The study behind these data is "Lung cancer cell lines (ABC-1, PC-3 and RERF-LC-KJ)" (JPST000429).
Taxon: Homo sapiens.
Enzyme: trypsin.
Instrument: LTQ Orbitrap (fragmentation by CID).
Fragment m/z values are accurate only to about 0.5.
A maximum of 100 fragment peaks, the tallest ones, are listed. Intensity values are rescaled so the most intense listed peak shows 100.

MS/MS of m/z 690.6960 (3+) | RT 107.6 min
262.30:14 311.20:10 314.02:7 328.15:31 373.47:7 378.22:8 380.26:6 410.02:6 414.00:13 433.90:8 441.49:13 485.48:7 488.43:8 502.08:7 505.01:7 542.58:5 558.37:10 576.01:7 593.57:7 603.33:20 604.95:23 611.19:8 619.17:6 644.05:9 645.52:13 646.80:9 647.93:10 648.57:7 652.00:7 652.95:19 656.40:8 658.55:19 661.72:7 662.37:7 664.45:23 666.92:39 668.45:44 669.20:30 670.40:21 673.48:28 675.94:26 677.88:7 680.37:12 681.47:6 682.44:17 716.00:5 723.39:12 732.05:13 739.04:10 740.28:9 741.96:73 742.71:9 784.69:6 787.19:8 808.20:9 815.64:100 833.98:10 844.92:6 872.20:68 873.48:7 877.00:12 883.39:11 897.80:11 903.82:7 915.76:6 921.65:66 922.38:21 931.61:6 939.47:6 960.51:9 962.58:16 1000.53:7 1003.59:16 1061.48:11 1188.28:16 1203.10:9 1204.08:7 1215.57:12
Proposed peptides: {"[+43.0058]-GQVLFDLVC[+57.0215]EHLNLLEK": "fair"}
Observed mass: 2069.066 Da
Fragment ions: 433.90 y_7²⁺ | 741.96 y_12²⁺ | 815.64 y_13²⁺ +F | 872.20 y_14²⁺ +L | 921.65 y_15²⁺ +V | 328.15 b_3 +[+43.0058]-GQV | 962.58 b_16²⁺ | 311.20 b_3-NH3 | 662.37 b_11-H2O²⁺